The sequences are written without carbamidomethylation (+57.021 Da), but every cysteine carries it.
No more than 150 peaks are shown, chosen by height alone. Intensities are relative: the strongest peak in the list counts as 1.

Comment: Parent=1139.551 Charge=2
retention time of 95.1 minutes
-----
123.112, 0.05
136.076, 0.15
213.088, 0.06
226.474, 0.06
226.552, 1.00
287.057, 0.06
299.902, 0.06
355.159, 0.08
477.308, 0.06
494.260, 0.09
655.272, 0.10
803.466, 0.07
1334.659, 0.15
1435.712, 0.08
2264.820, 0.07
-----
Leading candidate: EPYPDAAVTPDGDFPLVFAEK - 0.60
Precursor neutral mass: 2277.087 Da
Explained peaks: 136.076 [Y immonium] | 1334.659 [y12] | 655.272 [b6-H2O] | 494.260 [y4] | 355.159 [int PDAA] | 1435.712 [y13] | 803.466 [y7]

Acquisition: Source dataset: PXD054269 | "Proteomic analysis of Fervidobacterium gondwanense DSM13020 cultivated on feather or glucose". The sample was sourced from Fervidobacterium gondwanense DSM 13020. Conditions of this sample: strain: DSM 13020; genome: CP126501. Proteolytic enzyme: trypsin. MS instrument: Orbitrap Exploris 480.